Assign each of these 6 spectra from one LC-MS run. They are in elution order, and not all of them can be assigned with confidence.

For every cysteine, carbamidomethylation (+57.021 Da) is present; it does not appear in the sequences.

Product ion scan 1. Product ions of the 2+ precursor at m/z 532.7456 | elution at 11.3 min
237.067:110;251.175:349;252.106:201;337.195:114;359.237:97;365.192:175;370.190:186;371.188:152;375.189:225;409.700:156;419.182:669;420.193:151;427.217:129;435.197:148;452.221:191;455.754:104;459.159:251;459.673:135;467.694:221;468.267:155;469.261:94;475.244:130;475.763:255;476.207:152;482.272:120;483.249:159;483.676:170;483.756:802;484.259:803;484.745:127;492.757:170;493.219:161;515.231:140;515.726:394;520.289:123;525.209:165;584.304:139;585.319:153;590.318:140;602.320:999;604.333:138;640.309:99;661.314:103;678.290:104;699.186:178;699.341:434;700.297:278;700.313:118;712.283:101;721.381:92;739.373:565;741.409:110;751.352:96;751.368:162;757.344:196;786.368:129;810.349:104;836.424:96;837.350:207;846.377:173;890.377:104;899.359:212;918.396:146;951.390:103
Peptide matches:
  INHSSS(ph)LAR 0.45
  INHSS(ph)SLAR 0.45
  INHS(ph)SSLAR 0.05
The doubt is over which residue is modified.
Protein match: Protein furry homolog-like (FRYL, O94915) | Observed mass: 1063.477 Da
Fragment annotation (best match): 602.320 is y6-98, 484.259 is precursor-98^2 iso1, 483.756 is precursor-98^2, 419.182 is y7^2, 739.373 is y7-98, 700.297 is y6, 467.694 is y8-17^2, 837.350 is y7, 452.221 is b4, 370.190 is y7-98^2, 365.192 is b3, 476.207 is y8^2, 435.197 is b4-17, 427.217 is y8-98^2, 337.195 is a3, 890.377 is b8, 951.390 is y8, 359.237 is y3

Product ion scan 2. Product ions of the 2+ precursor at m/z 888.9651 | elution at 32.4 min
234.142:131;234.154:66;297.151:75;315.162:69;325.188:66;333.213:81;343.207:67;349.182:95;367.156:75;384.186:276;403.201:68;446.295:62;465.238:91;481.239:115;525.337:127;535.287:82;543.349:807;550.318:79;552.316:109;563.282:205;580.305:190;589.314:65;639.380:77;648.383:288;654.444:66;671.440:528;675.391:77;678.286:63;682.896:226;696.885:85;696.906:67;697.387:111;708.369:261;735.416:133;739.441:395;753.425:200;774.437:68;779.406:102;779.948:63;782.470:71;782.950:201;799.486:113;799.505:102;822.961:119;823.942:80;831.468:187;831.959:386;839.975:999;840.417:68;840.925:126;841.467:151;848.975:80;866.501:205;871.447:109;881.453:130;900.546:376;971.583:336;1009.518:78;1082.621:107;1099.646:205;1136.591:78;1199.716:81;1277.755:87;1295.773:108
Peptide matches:
  NSLS(ph)PVQATQKPLVSK 0.99
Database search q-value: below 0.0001 | Protein match: Ladinin-1 (LAD1, O00515) | Observed mass: 1775.916 Da
Fragment annotation: 839.975 is precursor-98^2, 543.349 is y5, 671.440 is y6, 739.441 is y14-98^2, 831.959 is y15^2, 900.546 is y8, 971.583 is y9, 648.383 is y12^2, 384.186 is b4-98, 708.369 is b7-98, 682.896 is y13-98^2, 1099.646 is y10, 782.950 is y15-98^2, 580.305 is b6-98, 234.142 is y2, 525.337 is y5-18, 481.239 is b5-98, 1295.773 is y12, 1082.621 is y10-17, 779.406 is b8-98, 799.505 is y7, 1277.755 is y12-18, 333.213 is y3, 550.318 is y10^2, 1136.591 is b11-98, 639.380 is y12-18^2, 297.151 is b3-18, 782.470 is y7-17, 315.162 is b3, 325.188 is int(PVQ), 678.286 is b6, 446.295 is y4

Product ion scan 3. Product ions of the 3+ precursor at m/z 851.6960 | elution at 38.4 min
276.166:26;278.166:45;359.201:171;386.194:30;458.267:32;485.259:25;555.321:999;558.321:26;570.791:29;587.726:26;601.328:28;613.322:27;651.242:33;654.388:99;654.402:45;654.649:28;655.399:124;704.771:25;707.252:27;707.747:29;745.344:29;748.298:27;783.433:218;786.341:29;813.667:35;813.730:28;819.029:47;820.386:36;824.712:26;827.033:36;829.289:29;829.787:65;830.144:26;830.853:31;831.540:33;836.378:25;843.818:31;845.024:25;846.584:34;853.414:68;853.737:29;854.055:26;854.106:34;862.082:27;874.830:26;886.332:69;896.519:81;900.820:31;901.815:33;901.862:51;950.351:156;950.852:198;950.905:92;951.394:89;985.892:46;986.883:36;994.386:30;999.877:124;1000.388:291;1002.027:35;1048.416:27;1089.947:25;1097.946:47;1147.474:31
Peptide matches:
  VADAKGDSES(ph)EEDEDLEVPVPSR 0.50
  VADAKGDS(ph)ESEEDEDLEVPVPSR 0.40
The doubt is over which residue is modified.
Protein match: cAMP-dependent protein kinase type II-alpha regulatory subunit (PRKAR2A, P13861) | Observed mass: 2552.066 Da
Fragment annotation (best match): 555.321 is y5, 783.433 is y7, 950.852 is b17^2 iso1, 359.201 is y3, 950.351 is b17^2, 999.877 is b18^2, 654.388 is y6, 950.905 is b18-98^2, 896.519 is y8, 819.029 is precursor-98^3, 1097.946 is b20^2, 278.166 is y5^2, 458.267 is y4, 707.747 is b13^2 iso1, 829.289 is b15^2, 570.791 is y10^2, 1048.416 is b19^2, 707.252 is b13^2, 1089.947 is y19-18^2

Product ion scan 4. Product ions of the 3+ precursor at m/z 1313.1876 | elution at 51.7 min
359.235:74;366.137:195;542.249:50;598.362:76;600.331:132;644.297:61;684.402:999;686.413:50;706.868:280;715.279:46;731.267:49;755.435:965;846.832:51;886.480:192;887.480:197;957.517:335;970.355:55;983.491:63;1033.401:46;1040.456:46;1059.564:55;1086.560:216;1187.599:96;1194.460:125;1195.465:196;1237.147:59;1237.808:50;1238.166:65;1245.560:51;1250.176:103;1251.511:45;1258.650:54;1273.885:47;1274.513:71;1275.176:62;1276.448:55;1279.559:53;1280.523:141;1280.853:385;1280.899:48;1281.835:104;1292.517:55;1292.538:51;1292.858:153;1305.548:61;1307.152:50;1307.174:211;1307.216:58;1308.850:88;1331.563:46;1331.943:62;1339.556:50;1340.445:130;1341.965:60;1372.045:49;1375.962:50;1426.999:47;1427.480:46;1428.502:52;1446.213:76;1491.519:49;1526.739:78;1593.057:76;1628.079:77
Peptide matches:
  IDEPSTPYHSM(ox)MGDDEDACS(ph)DTEATEAMAPDILAR 0.35
  IDEPSTPYHSM(ox)MGDDEDACSDT(ph)EATEAMAPDILAR 0.15
  IDEPSTPYHS(ph)M(ox)MGDDEDACSDTEATEAMAPDILAR 0.15
  IDEPST(ph)PYHSM(ox)MGDDEDACSDTEATEAMAPDILAR 0.10
The doubt is over which residue is modified.
Observed mass: 3936.541 Da
Fragment annotation (best match): 684.402 is y6, 755.435 is y7, 1280.853 is precursor-98^3 iso1, 957.517 is y9, 1086.560 is y10, 1307.174 is precursor-18^3, 887.480 is y8 iso1, 886.480 is y8, 1280.523 is precursor-98^3, 1340.445 is b23^2, 1187.599 is y11, 359.235 is y3, 1274.513 is b11, 1237.147 is y33^3, 1258.650 is y12, 846.832 is b15^2, 1375.962 is b24^2, 542.249 is b5, 1040.456 is b9

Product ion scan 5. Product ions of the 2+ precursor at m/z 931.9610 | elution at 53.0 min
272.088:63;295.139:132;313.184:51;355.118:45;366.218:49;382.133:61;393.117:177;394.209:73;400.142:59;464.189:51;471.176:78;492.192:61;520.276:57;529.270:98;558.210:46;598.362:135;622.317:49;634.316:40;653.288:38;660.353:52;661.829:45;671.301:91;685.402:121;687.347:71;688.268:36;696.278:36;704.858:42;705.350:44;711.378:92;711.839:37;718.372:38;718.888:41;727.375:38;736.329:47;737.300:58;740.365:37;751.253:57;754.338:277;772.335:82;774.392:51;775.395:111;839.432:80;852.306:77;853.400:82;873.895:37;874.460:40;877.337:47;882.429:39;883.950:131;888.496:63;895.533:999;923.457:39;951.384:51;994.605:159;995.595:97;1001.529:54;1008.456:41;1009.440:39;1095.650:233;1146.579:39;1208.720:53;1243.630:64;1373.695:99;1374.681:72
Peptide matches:
  IQAQFGPLAQLS(ph)PQER 0.90
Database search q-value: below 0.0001 | Protein match: Signal transducer and activator of transcription 5B (STAT5B, P51692) | Observed mass: 1861.907 Da
Fragment annotation: 529.270 is y4, 711.378 is y6-98, 839.432 is y7-98, 313.184 is b3, 1008.456 is y8, 923.457 is precursor-17^2, 711.839 is y12^2, 696.278 is y5

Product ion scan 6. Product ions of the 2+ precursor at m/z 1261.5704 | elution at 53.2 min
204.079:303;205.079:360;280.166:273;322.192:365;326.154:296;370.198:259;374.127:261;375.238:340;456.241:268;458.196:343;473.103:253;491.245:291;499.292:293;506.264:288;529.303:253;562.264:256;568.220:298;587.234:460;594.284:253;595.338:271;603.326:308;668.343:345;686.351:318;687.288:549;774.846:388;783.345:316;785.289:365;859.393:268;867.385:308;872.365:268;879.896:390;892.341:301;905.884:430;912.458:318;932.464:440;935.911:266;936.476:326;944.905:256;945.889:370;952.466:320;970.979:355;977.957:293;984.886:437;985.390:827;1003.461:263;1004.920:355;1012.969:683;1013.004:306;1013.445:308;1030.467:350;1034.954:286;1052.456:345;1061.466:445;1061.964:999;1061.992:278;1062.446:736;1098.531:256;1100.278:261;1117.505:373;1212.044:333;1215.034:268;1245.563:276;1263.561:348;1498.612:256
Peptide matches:
  TVSLPPPDLGTGTDGPAGSDTS(ph)PFR 0.35
  TVSLPPPDLGTGTDGPAGSDT(ph)SPFR 0.15
  TVSLPPPDLGTGTDGPAGS(ph)DTSPFR 0.05
The doubt is over which residue is modified.
Observed mass: 2521.126 Da
Fragment annotation (best match): 1061.964 is y21^2 iso1, 687.288 is y5, 1061.466 is y21^2, 322.192 is y2, 785.289 is y6-17, 1052.456 is y21-18^2, 568.220 is y4-18, 595.338 is b6

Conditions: Species sampled: Homo sapiens. Enzyme: trypsin. The measurements were made on autoflex.